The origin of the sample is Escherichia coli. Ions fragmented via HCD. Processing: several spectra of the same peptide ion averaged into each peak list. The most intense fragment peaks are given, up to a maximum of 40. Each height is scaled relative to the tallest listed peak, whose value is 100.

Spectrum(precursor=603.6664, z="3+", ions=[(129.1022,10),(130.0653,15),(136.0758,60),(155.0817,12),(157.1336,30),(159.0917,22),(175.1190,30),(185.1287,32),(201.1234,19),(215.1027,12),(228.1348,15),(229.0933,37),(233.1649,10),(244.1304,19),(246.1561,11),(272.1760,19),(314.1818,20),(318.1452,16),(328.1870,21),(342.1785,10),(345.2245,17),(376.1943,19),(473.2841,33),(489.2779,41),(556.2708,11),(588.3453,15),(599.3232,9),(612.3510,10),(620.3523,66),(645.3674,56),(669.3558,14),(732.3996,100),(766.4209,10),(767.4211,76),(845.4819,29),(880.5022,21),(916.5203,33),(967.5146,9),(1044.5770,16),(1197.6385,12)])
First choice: ALLWGAPGYLFFQVAR
Confidence: 99%
Mods: none; Formula: C90H129N21O19; Calculated monoisotopic mass: 1807.9774 Da; Intensity explained: 47%; Bond coverage: 10 of 15; Source protein: Multidrug resistance protein MdtK (mdtK, P37340); Species: Escherichia coli
What each peak is: imm(Y) at 136.0758, internal PG at 155.0817, a_2 at 157.1336, imm(W) at 159.0917, y_1 at 175.1190, b_2 at 185.1287, internal QV at 228.1348, y_2 at 246.1561, internal PGY at 318.1452, y_3 at 345.2245, y_4 at 473.2841, y_10(2+) at 599.3232, b_6 at 612.3510, y_5 at 620.3523, b_8 at 766.4209, y_6 at 767.4211, y_7 at 880.5022, y_10 at 1197.6385